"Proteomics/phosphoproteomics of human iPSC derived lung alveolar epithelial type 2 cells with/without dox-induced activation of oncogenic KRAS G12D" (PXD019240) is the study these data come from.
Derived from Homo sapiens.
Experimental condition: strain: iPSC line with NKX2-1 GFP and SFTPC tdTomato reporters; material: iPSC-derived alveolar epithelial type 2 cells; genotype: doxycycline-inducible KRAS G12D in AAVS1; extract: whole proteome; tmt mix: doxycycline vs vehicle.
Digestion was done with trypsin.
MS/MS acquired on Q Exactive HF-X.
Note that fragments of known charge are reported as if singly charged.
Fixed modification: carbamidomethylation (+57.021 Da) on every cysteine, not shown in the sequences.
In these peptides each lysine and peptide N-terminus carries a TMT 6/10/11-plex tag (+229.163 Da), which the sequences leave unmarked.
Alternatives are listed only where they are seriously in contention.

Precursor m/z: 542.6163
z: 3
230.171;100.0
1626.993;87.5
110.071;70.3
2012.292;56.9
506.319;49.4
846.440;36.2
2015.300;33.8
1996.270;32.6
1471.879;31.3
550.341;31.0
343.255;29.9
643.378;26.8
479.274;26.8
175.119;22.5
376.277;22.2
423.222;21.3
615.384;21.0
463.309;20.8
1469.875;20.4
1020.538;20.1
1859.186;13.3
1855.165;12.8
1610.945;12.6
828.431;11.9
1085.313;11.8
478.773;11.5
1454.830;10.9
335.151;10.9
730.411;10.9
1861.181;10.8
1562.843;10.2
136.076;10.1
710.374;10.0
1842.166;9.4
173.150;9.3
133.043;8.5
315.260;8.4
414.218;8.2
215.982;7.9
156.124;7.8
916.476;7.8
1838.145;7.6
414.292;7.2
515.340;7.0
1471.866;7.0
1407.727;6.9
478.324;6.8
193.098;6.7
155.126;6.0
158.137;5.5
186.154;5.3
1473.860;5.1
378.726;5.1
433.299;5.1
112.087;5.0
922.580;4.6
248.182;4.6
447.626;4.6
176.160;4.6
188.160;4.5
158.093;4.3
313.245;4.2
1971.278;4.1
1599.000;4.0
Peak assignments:
376.28 y1 +K
463.31 y2 +S
550.34 y3 +S
710.37 y4 +C
343.26 b1 +L
506.32 b2 +Y
643.38 b3 +H
730.41 b4 +S
423.22 b5++ +D
916.48 b6 +A
414.22 b5-H2O++
315.26 a1
478.32 a2
615.38 a3
110.07 Imm-H
133.04 Imm-C(cam)
136.08 Imm-Y
230.17 intact tag
Possible sequences:
* LYHSDACSSK 0.99
Modifications: only the fixed ones | Elemental formula: C64[13C]8H114N16[15N]2O22S | Monoisotopic mass: 1624.8285 Da | Error: -0.9 ppm | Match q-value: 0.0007 | Protein match: Transmembrane protease serine 2 (TMPRSS2, O15393) | Taxon: Homo sapiens